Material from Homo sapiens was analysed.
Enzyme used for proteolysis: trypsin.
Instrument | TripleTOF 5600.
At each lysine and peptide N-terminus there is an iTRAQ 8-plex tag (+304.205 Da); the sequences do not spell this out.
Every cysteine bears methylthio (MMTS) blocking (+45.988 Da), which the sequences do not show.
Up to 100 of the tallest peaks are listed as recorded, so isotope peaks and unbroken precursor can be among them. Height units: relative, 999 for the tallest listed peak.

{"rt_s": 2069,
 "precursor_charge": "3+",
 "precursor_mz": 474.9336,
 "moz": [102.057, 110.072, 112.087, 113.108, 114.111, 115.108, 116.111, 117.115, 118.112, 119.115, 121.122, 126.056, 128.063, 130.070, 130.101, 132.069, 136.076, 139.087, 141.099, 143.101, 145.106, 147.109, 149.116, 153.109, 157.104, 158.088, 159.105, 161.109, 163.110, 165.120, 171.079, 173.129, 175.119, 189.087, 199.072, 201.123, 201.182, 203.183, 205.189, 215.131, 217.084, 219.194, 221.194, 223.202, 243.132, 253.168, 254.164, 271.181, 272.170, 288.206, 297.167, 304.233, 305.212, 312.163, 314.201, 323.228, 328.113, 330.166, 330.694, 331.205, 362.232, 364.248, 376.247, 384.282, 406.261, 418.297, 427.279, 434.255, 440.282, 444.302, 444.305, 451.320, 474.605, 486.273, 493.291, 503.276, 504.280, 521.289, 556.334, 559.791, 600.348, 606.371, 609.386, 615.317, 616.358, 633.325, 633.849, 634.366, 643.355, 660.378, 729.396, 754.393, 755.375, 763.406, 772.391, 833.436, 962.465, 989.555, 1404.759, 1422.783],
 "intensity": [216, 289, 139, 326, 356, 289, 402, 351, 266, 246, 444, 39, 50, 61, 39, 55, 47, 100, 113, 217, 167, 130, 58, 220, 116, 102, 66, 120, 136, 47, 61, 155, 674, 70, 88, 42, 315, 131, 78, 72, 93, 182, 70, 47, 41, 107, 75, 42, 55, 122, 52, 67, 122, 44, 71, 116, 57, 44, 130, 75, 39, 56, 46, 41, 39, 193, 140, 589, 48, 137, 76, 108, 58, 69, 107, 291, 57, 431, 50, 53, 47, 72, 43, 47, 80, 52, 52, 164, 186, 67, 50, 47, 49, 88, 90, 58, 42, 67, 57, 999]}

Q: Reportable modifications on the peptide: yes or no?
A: No modification to report.

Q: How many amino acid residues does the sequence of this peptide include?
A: The peptide has 9 residues.

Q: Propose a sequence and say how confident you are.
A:
1. ESIESEIRR, secure

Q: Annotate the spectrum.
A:
102.057: immonium E
112.087: immonium R-NH3
113.108: reporter
114.111: reporter
115.108: reporter
116.111: reporter
117.115: reporter
118.112: reporter
119.115: reporter
121.122: reporter
175.119: y1
305.212: whole tag
330.166: SIE internal
330.694: y5++
406.261: a1
427.279: y3-NH3
434.255: b1
444.305: y3
486.273: y8-H2O++
493.291: a2
503.276: b2-H2O
504.280: b2-H2O M+1
521.289: b2
606.371: a3
616.358: b3-H2O
634.366: b3
643.355: y5-NH3
660.378: y5
763.406: b4
772.391: y6-NH3
989.555: y8
1422.783: parent

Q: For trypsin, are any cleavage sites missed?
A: No cut occurred after R8, so the count is 1.

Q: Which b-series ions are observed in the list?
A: b1, b2, b3 and b4.

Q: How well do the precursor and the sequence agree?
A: The theoretical m/z is 474.9333, which gives an error of +0.6 ppm.